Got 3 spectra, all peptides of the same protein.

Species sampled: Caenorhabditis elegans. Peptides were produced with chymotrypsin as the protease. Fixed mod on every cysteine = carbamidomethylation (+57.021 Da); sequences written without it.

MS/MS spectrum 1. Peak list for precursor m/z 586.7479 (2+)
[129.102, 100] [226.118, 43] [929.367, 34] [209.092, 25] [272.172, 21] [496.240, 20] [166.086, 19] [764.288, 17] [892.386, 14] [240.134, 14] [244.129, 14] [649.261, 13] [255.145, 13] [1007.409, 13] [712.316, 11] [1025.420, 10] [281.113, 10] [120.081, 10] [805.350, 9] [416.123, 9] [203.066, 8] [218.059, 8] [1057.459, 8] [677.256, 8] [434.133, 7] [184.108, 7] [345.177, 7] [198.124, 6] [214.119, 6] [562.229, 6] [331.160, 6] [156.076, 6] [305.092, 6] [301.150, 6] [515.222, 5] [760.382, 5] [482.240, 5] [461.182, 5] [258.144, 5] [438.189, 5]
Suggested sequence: DKGCSEKSDF
Chance of being right: 99%
Peak assignments: 120.08 = immonium F, 166.09 = y1+, 203.07 = internal SD, 218.06 = internal GC, 226.12 = b2-H2O+, 240.13 = internal EK-H2O, 244.13 = b2+, 258.14 = internal EK, 281.11 = y2+, 301.15 = b3+, 305.09 = internal GCS, 331.16 = internal KSD, 345.18 = internal SEK, 434.13 = internal GCSE, 461.18 = b4+, 496.24 = y4+, 649.26 = a6+, 677.26 = b6+, 712.32 = y6+, 805.35 = b7+, 892.39 = b8+, 929.37 = y8+, 1007.41 = b9+, 1057.46 = y9+

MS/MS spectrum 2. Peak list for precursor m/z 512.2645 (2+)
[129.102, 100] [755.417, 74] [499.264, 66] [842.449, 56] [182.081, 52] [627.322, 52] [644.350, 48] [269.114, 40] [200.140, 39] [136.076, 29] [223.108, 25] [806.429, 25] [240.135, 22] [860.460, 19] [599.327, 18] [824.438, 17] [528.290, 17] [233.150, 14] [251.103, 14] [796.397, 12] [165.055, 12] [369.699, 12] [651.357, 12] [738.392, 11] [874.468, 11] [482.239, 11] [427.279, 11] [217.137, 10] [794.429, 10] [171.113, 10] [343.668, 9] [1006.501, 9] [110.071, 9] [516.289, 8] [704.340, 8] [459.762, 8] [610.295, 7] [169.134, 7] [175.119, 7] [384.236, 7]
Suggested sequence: NLRDQKSY
Chance of being right: 99%
Peak assignments: 136.08 = immonium Y, 182.08 = y1+, 200.14 = a2+, 251.10 = y2-H2O+, 269.11 = y2+, 369.70 = b6-NH3++, 384.24 = b3+, 482.24 = b4-NH3+, 499.26 = b4+, 528.29 = internal RDQK, 599.33 = a5+, 610.30 = b5-NH3+, 627.32 = b5+, 738.39 = b6-NH3+, 755.42 = b6+, 796.40 = y6+, 824.44 = b7-H2O+, 842.45 = b7+

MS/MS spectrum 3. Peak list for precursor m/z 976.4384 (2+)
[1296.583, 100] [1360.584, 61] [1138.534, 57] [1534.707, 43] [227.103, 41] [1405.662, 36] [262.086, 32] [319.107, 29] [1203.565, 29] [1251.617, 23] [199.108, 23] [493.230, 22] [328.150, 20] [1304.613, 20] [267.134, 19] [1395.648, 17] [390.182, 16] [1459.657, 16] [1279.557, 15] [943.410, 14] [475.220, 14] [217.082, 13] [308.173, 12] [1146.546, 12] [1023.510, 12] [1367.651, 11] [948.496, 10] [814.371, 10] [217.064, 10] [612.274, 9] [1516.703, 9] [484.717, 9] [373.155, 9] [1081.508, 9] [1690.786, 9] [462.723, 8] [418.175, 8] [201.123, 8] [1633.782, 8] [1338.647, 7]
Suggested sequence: M(ox)NGVETTGPARDDVPETF
Chance of being right: 99%
Peak assignments: 199.11 = internal PE-CO, 227.10 = internal PE, 262.09 = b2+, 267.13 = y2+, 319.11 = b3+, 328.15 = internal PET, 390.18 = a4+, 418.18 = b4+, 475.22 = y4-H2O+, 493.23 = y4+, 1146.55 = y10+, 1203.57 = y11+, 1296.58 = b13-CH4SO+, 1304.61 = y12+, 1360.58 = b13+, 1395.65 = b14-CH4SO+, 1405.66 = y13+, 1459.66 = b14+, 1516.70 = y14-H2O+, 1534.71 = y14+, 1633.78 = y15+, 1690.79 = y16+

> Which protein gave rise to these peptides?
Sodium/potassium-transporting ATPase subunit beta-1 (nkb-1, Q93235).

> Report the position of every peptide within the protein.
MNGVETTGPARDDVPETF (12-29), NLRDQKSY (116-123), DKGCSEKSDF (173-182).

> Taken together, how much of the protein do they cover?
Of the 320 residues in the protein, the peptides cover 36, or 11%.